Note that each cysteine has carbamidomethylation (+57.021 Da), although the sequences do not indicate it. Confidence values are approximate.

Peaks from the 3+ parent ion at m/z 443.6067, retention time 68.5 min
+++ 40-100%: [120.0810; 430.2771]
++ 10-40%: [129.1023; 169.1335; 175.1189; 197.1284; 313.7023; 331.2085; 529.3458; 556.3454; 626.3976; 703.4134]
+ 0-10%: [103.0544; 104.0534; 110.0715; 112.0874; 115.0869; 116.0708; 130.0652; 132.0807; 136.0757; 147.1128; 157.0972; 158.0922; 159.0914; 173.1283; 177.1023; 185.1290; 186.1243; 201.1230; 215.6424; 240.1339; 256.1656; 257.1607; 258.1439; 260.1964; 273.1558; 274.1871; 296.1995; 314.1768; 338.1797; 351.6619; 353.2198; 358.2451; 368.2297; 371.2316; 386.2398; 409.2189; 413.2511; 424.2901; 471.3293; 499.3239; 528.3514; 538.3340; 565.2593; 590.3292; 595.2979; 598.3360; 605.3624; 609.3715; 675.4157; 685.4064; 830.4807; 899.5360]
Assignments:
y1+ +R: 175.1189
y2+ +V: 274.1871
y3+ +G: 331.2085
y4+ +V: 430.2771
y4++: 215.6424
y5+ +V: 529.3458
y6+ +P: 626.3976
y6++: 313.7023
y8+ +GF: 830.4807
b2+ +KG: 186.1243
b3+ +S: 273.1558
b4+ +L: 386.2398
b5+ +I: 499.3239
b6+ +G: 556.3454
b7+ +F: 703.4134
b9+ +PV: 899.5360
y1-NH3+: 158.0922
y2-NH3+: 257.1607
y4-NH3+: 413.2511
y6-NH3+: 609.3715
b4-H2O+: 368.2297
b6-H2O+: 538.3340
b7-H2O+: 685.4064
a4+: 358.2451
a5+: 471.3293
a6+: 528.3514
a7+: 675.4157
internal VG-CO: 129.1023
internal VG: 157.0972
internal PV-CO: 169.1335
internal SL-CO: 173.1283
internal PV: 197.1284
internal SL: 201.1230
internal GSL-H2O: 240.1339
internal VVG: 256.1656
internal GSL: 258.1439
internal PVV: 296.1995
internal PVVG: 353.2198
internal GSLI: 371.2316
immonium R-NH3: 112.0874
immonium F: 120.0810
Suggested sequence: KGSLIGFPVVGVR
Estimated probability: 99%
Alternative assignments: none close
Modifications: none; Molecular formula: C62H105N17O15; Calculated monoisotopic mass: 1327.7976 Da; Mass error: +0.5 ppm; Matched intensity: 87%; Cleavages seen: 11 of 12; Protein: Elongation factor G 1 (fusA1, Q1D9P5); Protein positions: 553-565; Taxon: Myxococcus xanthus; Precursor neutral mass: 1327.798 Da; Residues the ladder does not order: K1-G2

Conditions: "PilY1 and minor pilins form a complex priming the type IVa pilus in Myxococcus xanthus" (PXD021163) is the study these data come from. Sample organism: Myxococcus xanthus DK 1622. The sample was digested using trypsin. MS instrument: Q Exactive.